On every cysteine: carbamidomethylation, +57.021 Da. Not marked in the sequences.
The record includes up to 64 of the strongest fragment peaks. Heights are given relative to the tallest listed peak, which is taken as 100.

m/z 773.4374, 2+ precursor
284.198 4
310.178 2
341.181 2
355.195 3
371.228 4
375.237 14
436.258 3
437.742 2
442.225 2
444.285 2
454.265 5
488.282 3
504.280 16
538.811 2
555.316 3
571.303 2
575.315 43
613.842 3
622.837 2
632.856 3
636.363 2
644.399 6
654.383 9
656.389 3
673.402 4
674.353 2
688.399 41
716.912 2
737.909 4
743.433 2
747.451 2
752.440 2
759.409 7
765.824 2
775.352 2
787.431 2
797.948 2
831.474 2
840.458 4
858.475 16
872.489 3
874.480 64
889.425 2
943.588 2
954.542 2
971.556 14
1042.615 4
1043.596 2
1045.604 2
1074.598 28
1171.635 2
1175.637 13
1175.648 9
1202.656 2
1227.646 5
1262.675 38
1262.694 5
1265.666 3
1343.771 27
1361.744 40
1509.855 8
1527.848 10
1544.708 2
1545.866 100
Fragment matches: parent 1545.866 | y7 874.480 | y5 575.315 | y6 688.399 | y11 1361.744 | y10 1262.675 | y8 1074.598 | y4 504.280 | b7 858.475 | b8 971.556 | y3 375.237 | y9 1175.637 | b6-H2O 654.383 | b5-H2O 454.265 | b4 371.228 | b3 284.198 | b7-H2O 840.458 | y12(2+) 737.909 | y10-H2O(2+) 622.837 | y7(2+) 437.742 | b8-NH3 954.542 | b10 1171.635
Possible sequences:
1. ALVSTK[+72.0211]WLAESIR: favoured
Precursor neutral mass: 1544.860 Da

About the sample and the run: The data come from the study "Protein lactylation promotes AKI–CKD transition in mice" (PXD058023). The sample was taken from Mus musculus. Sample conditions: material: kidney. The digestion used trypsin. Data were collected on timsTOF Pro. Multiply charged fragments may be listed at their singly charged m/z, since the data were charge-deconvoluted.